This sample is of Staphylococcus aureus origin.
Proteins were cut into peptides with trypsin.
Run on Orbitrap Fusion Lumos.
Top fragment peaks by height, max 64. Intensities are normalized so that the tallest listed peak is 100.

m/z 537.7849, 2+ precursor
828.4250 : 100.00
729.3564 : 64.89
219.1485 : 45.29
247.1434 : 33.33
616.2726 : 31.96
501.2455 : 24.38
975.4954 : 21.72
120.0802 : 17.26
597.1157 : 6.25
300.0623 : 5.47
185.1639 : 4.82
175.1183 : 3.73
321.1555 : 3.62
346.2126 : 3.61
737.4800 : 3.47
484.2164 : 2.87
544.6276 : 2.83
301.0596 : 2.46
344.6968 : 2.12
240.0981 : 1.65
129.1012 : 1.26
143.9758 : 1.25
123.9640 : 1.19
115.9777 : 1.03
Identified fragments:
mz,ion
175.1183,y1
501.2455,y3
616.2726,y4
729.3564,y5
828.4250,y6
975.4954,y7
247.1434,b2
346.2126,b3
321.1555,y2-NH3
484.2164,y3-NH3
219.1485,a2
120.0802,imm. F
Top hit: VFVIDYYR
Estimated probability: 0.99
Mods: none; Molecular formula: C53H75N11O13; Theoretical neutral mass: 1073.5546 Da; Error: +0.6 ppm; Share of listed intensity explained: 91%; Source protein: NADPH-dependent oxidoreductase (nfrA, Q99WJ6); Residues: 78-85; Species: Staphylococcus aureus; Observed mass: 1073.555 Da; Specificity: one end was not made by the enzyme; Order taken from the database: none